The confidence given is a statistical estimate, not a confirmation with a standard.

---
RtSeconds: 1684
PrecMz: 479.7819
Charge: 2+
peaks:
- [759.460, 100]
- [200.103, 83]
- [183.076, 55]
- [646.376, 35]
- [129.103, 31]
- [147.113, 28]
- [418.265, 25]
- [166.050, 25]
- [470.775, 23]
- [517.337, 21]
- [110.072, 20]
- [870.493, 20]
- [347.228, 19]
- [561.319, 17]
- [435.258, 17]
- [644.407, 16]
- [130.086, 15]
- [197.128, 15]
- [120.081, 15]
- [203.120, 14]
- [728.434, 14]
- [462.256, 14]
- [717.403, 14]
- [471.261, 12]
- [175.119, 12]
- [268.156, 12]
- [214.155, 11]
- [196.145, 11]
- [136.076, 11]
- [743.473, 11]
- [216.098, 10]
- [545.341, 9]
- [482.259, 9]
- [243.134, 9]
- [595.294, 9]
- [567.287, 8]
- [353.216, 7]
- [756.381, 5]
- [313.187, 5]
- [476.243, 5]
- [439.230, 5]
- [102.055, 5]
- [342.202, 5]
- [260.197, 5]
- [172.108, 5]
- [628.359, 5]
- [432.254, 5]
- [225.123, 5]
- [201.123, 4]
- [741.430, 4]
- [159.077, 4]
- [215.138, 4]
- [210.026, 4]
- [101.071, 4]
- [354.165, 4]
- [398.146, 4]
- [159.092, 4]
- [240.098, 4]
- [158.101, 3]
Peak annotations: y1 (147.11); y2 (260.20); y3 (347.23); y4 (418.27); y5 (517.34); y6 (646.38); y7 (759.46); b2 (200.10); b3 (313.19); y1-H2O (129.10); y1-NH3 (130.09); y4-NH3++ (201.12); y8-NH3 (870.49); y8-H2O++ (435.26); b2-NH3 (183.08); a2 (172.11); precursor-H2O++ (470.78); int AS (159.08); int LE-CO (215.14); int LE-H2O (225.12); int LE (243.13); int LEV (342.20); immonium Q (101.07); immonium E (102.06)
Suggested sequence: AQLEVASLK
Confidence: 99%
Mods: none; Theoretical neutral mass: 957.5495 Da; Intensity explained: 60%; Backbone bonds with an ion: 7 of 8; Taxon: Toxoplasma gondii; Neutral mass: 957.549 Da

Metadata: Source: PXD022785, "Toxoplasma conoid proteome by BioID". The sample was prepared from Toxoplasma gondii RH. The sample: strain: RH Δku80 TATi; material: tachyzoites; treatment: biotin; dose: 150 µM; time: 24 h; medium: ED1 medium in human foreskin fibroblasts; extract: streptavidin pulldown. Enzymatic digestion was performed using trypsin. These spectra were measured on Q Exactive.